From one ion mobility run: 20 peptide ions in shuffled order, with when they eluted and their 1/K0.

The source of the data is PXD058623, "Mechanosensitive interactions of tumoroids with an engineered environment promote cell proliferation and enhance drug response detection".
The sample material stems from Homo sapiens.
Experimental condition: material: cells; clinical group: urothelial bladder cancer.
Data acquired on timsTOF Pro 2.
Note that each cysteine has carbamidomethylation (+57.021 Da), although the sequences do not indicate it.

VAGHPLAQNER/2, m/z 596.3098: 5.9 min, 1/K0 0.859
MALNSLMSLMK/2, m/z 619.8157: 40.3 min, 1/K0 0.898
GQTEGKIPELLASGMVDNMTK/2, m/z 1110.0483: 34.1 min, 1/K0 1.191
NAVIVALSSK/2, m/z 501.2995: 23.4 min, 1/K0 0.783
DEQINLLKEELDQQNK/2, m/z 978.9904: 30.4 min, 1/K0 1.134
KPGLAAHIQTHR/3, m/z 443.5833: 7.5 min, 1/K0 0.779
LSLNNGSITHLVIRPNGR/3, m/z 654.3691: 27.1 min, 1/K0 0.904
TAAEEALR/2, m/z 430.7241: 9.3 min, 1/K0 0.760
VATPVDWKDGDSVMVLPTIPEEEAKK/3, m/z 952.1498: 33.3 min, 1/K0 1.106
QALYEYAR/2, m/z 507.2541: 17.4 min, 1/K0 0.835
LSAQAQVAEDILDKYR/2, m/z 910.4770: 33.7 min, 1/K0 1.141
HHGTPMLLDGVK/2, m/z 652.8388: 17.5 min, 1/K0 0.922
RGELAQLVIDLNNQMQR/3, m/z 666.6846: 38.1 min, 1/K0 0.912
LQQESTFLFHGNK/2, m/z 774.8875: 21.8 min, 1/K0 1.025
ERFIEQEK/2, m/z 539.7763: 8.7 min, 1/K0 0.826
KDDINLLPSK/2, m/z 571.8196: 19.1 min, 1/K0 0.849
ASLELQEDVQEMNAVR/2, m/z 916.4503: 31.2 min, 1/K0 1.085
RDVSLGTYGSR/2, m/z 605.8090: 11.9 min, 1/K0 0.889
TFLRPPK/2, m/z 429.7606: 12.8 min, 1/K0 0.776
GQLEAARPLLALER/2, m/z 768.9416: 29.5 min, 1/K0 1.049